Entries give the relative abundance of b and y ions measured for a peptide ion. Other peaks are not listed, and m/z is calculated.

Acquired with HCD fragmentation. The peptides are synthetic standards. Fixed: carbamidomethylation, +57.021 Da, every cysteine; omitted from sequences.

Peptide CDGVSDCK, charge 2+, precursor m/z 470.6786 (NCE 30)
147.113  28 = y1
276.065  39 = b2
307.143  71 = y2
333.086  41 = b3
422.170  10 = y3
432.155  8 = b4
509.202  81 = y4
608.271  12 = y5
665.292  100 = y6
780.319  36 = y7

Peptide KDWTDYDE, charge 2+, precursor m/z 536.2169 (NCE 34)
148.060  100 = y1
244.129  19 = b2
263.087  55 = y2
426.151  3 = y3
430.208  15 = b3
531.256  9 = b4
646.283  42 = b5
809.346  11 = b6
924.373  16 = b7

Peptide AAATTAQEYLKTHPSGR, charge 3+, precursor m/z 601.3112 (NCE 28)
143.081  42 = b2
175.119  1 = y1
214.119  18 = b3
232.140  1 = y2
277.146  2 = y5 2+
315.166  10 = b4
327.670  1 = y6 2+
391.717  4 = y7 2+
416.225  34 = y4
448.259  3 = y8 2+
487.251  1 = b6
529.791  10 = y9 2+
553.284  12 = y5
594.312  12 = y10 2+
654.332  14 = y6
658.341  29 = y11 2+
693.854  61 = b13 2+
693.860  61 = y12 2+
744.384  91 = y13 2+
782.427  9 = y7
785.897  5 = b15 2+
794.908  84 = y14 2+
830.426  100 = y15 2+
865.945  10 = y16 2+
895.511  6 = y8
907.416  1 = b9
1058.574  4 = y9
1187.617  3 = y10

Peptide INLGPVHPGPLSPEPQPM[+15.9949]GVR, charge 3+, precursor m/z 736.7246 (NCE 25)
175.119  7 = y1
228.134  97 = b2
274.187  2 = y2
288.152  9 = y5 2+
341.218  20 = b3
398.240  7 = b4
400.708  91 = y7 2+
465.229  2 = y8 2+
513.755  74 = y9 2+
548.319  2 = b11 2+
557.271  17 = y10 2+
575.297  38 = y5
591.835  11 = b12 2+
640.362  5 = b13 2+
662.340  4 = y12 2+
703.356  4 = y6
704.883  17 = b14 2+
739.377  20 = y14 2+
800.408  80 = y7
807.906  6 = y15 2+
905.967  34 = y17 2+
929.451  8 = y8
934.478  100 = y18 2+
991.020  89 = y19 2+
1026.504  28 = y9
1048.041  36 = y20 2+
1095.631  9 = b11
1113.536  5 = y10
1182.663  28 = b12
1408.758  14 = b14
1477.747  5 = y14

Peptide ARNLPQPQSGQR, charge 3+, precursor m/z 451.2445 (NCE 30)
175.119  4 = y1
228.140  5 = b4 2+
228.146  5 = b2
276.666  25 = b5 2+
303.178  1 = y2
336.675  28 = y6 2+
340.696  6 = b6 2+
342.188  14 = b3
360.199  6 = y3
389.222  2 = b7 2+
447.231  37 = y4
449.230  1 = y8 2+
455.272  77 = b4
552.325  3 = b5
575.290  17 = y5
672.342  100 = y6
680.384  38 = b6
800.401  2 = y7

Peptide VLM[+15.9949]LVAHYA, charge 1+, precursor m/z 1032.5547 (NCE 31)
360.195  97 = b3
390.177  100 = y3
461.214  79 = y4
473.279  35 = b4
572.348  37 = b5
673.367  43 = y6
780.444  50 = b7

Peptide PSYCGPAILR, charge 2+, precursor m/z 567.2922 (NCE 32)
175.119  30 = y1
185.092  59 = b2
288.203  14 = y2
348.155  18 = b3
393.718  10 = y7 2+
401.287  3 = y3
472.324  2 = y4
475.250  13 = y8 2+
508.186  15 = b4
518.766  3 = y9 2+
569.377  35 = y5
626.398  100 = y6
786.429  90 = y7
949.492  77 = y8
1036.524  89 = y9

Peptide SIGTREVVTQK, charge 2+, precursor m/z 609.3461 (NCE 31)
147.113  67 = y1
201.123  23 = b2
258.145  51 = b3
275.171  25 = y2
359.193  7 = b4
372.206  6 = b7 2+
376.219  53 = y3
421.740  4 = b8 2+
472.264  7 = b9 2+
475.287  13 = y4
480.777  4 = y8 2+
509.288  16 = y9 2+
515.294  7 = b5
536.293  3 = b10 2+
565.830  5 = y10 2+
574.356  4 = y5
644.336  12 = b6
703.398  3 = y6
743.405  42 = b7
842.473  100 = b8
859.500  3 = y7
943.521  68 = b9
960.547  5 = y8
1017.569  31 = y9
1071.579  56 = b10

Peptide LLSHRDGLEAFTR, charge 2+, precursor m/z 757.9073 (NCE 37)
175.119  100 = y1
227.175  25 = b2
276.167  18 = y2
446.754  5 = b8 2+
451.266  6 = b4
494.272  71 = y4
511.275  36 = b9 2+
532.778  8 = y9 2+
546.793  34 = b10 2+
601.307  14 = y10 2+
607.367  13 = b5
623.315  19 = y5
644.823  10 = y11 2+
701.365  9 = y12 2+
722.394  35 = b6
736.399  18 = y6
793.420  92 = y7
908.447  73 = y8
1021.543  45 = b9
1092.580  22 = b10
1239.648  11 = b11
1340.696  7 = b12

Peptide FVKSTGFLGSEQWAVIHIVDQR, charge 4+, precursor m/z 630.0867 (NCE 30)
175.119  5 = y1
247.144  7 = b2
303.178  64 = y2
384.208  9 = b7 2+
384.212  9 = y6 2+
418.204  6 = y3
440.750  11 = b8 2+
440.754  11 = y7 2+
455.586  2 = y11 3+
469.261  3 = b9 2+
490.288  10 = y8 2+
517.273  14 = y4
525.806  22 = y9 2+
584.313  4 = y15 3+
618.846  31 = y10 2+
620.340  12 = b6
629.997  16 = b17 3+
630.357  100 = y5
682.875  16 = y11 2+
747.397  14 = y12 2+
757.734  3 = y20 3+
767.409  73 = b7
767.416  73 = y6
790.913  12 = y13 2+
819.420  56 = b15 2+
819.423  56 = y14 2+
875.962  5 = b16 2+
875.965  5 = y15 2+
880.493  26 = b8
880.500  26 = y7
937.514  4 = b9
979.568  9 = y8
1050.605  10 = y9
1236.685  4 = y10

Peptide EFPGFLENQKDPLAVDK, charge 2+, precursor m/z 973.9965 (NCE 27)
147.113  4 = y1
262.140  14 = y2
277.118  5 = b2
361.208  9 = y3
431.193  1 = b4
432.245  8 = y4
578.261  3 = b5
628.828  1 = y11 2+
642.382  39 = y6
685.370  2 = y12 2+
691.345  2 = b6
757.409  5 = y7
758.904  3 = y13 2+
787.415  1 = y14 2+
793.896  1 = b14 2+
820.388  2 = b7
835.941  100 = y15 2+
843.430  1 = b15 2+
885.504  5 = y8
900.944  2 = b16 2+
909.475  5 = y16 2+
934.430  1 = b8
1013.563  2 = y9
1062.489  1 = b9
1127.605  7 = y10
1190.584  1 = b10
1256.648  8 = y11
1305.611  11 = b11
1369.732  7 = y12
1515.748  1 = b13
1573.822  2 = y14
1586.785  1 = b14
1670.875  3 = y15
1685.853  1 = b15
1800.880  1 = b16

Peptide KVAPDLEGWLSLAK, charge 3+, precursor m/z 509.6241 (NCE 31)
147.113  9 = y1
218.150  20 = y2
228.171  4 = b2
256.147  1 = b5 2+
266.179  1 = y5 2+
299.208  19 = b3
312.689  1 = b6 2+
331.234  12 = y3
359.218  4 = y6 2+
377.211  1 = b7 2+
387.729  1 = y7 2+
396.261  1 = b4
405.721  1 = b8 2+
418.266  61 = y4
511.287  96 = b5
531.350  72 = y5
614.832  3 = y11 2+
624.372  75 = b6
650.351  1 = y12 2+
717.429  23 = y6
753.414  14 = b7
774.451  100 = y7
810.436  23 = b8
903.493  22 = y8
996.515  10 = b9
1131.604  1 = y10